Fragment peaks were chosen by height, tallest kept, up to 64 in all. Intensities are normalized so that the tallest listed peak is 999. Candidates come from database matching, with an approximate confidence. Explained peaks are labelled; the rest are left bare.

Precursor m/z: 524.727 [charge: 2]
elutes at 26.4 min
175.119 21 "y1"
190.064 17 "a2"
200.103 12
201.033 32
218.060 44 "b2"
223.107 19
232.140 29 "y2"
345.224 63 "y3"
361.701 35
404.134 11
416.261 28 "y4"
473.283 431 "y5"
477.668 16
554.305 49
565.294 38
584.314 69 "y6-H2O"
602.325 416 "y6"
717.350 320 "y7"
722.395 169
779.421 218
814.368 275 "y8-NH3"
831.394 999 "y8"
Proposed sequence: GC[Carbamidomethyl]NDEGALGR, very high, 99%
Chemical formula: C39H65N15O17S
Bond coverage: 8 of 9
Measured neutral mass: 1047.439 Da
Specificity: one end was not made by the enzyme

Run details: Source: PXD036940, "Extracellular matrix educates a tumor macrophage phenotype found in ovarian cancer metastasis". organism=Homo sapiens. The peptides come from proteins digested with trypsin. Analysis was carried out on Q Exactive.